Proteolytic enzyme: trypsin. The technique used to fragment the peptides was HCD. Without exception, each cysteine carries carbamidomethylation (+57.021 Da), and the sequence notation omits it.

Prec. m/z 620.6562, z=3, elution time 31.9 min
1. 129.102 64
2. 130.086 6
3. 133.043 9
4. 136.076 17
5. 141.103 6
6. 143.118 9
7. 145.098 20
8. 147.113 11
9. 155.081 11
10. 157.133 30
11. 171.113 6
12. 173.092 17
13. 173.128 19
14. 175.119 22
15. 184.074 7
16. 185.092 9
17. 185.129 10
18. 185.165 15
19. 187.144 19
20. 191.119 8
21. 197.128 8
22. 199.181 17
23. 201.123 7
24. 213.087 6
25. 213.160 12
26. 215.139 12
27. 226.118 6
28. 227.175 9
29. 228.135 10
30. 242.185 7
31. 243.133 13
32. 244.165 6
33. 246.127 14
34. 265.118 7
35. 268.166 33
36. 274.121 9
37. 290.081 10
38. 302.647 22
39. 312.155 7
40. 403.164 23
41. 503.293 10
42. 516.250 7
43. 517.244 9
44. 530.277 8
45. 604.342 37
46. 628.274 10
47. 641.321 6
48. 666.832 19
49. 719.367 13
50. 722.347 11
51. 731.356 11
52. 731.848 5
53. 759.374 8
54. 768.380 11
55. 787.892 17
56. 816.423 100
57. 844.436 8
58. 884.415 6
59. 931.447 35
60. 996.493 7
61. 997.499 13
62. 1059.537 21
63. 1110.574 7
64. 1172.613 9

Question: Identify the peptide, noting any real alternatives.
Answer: ATILECLKDPDTSIQR
Confidence in the match: high
Not ruled out: none close

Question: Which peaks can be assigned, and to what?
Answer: 133.043 = imm. C(cam) | 145.098 = a2+ | 155.081 = b2-H2O+ | 173.092 = b2+ | 173.128 = internal SI-CO | 175.119 = y1+ | 185.092 = internal DP-CO | 187.144 = internal TI-CO | 197.128 = internal TI-H2O | 199.181 = internal IL-CO | 201.123 = internal SI | 213.087 = internal DP | 215.139 = internal TI | 227.175 = internal IL | 242.185 = internal LK | 243.133 = internal LE | 246.127 = internal CL-CO | 268.166 = b3-H2O+ | 274.121 = internal CL | 290.081 = internal EC | 403.164 = internal LEC | 503.293 = y4+ | 516.250 = internal ILEC | 517.244 = internal CLKD | 530.277 = y9++ | 604.342 = y5+ | 666.832 = y11++ | 719.367 = y6+ | 722.347 = y12-H2O++ | 731.356 = y12++ | 787.892 = y13++ | 816.423 = y7+ | 844.436 = y14++ | 931.447 = y8+ | 1059.537 = y9+ | 1172.613 = y10+

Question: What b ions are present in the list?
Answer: b2.